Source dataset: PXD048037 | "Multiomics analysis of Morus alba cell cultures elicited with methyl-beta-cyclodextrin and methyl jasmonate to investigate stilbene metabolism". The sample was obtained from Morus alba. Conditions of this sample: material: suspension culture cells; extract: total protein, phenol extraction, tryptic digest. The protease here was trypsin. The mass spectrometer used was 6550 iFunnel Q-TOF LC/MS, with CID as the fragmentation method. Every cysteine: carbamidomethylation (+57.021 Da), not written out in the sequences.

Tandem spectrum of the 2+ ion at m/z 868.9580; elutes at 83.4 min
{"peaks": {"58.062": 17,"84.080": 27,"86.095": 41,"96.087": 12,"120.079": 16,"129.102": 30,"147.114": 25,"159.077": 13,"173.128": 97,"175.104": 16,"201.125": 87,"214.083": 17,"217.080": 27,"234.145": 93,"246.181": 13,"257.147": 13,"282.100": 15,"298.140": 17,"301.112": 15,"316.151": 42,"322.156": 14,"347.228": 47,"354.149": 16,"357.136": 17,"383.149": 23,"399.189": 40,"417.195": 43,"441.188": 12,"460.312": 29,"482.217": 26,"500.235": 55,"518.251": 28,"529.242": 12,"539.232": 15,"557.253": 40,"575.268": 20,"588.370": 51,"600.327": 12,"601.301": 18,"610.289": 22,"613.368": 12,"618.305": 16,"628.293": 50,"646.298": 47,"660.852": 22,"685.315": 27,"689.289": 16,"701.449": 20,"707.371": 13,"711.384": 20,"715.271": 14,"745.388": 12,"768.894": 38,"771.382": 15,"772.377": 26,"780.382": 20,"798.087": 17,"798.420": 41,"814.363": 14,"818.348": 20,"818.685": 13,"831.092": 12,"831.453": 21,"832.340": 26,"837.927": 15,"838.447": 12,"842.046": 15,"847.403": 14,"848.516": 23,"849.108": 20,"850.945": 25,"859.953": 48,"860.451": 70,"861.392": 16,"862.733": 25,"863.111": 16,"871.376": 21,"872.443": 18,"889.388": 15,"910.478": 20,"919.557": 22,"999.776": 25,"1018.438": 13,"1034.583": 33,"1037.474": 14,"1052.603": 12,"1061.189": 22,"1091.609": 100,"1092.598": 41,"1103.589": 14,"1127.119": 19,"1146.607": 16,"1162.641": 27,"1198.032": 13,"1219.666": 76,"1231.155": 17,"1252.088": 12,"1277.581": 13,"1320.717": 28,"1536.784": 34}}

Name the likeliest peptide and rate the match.
* TVDTTGAGDAFIGALLSK (0.99)

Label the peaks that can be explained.
| m/z | ion |
|---|---|
| 84.080 | imm K-NH3 |
| 86.095 | imm L/I |
| 120.079 | imm F |
| 129.102 | y1-H2O |
| 147.114 | y1 |
| 159.077 | TG internal |
| 173.128 | a2 |
| 201.125 | b2 |
| 217.080 | DT internal |
| 234.145 | y2 |
| 298.140 | b3-H2O |
| 301.112 | GAGD internal |
| 316.151 | b3 |
| 347.228 | y3 |
| 399.189 | b4-H2O |
| 417.195 | b4 |
| 460.312 | y4 |
| 500.235 | b5-H2O |
| 518.251 | b5 |
| 557.253 | b6-H2O |
| 575.268 | b6 |
| 588.370 | y6 |
| 618.305 | a7 |
| 628.293 | b7-H2O |
| 646.298 | b7 |
| 660.852 | y14^2 |
| 685.315 | b8-H2O |
| 701.449 | y7 |
| 711.384 | y15^2 |
| 768.894 | y16^2 |
| 818.348 | b9 |
| 848.516 | y8 |
| 859.953 | precursor-H2O^2 |
| 860.451 | precursor-NH3^2 |
| 861.392 | a10 |
| 871.376 | b10-H2O |
| 889.388 | b10 |
| 919.557 | y9 |
| 1018.438 | b11-H2O |
| 1034.583 | y10 |
| 1091.609 | y11 |
| 1162.641 | y12 |
| 1219.666 | y13 |
| 1277.581 | b14 |
| 1320.717 | y14 |
| 1536.784 | y16 |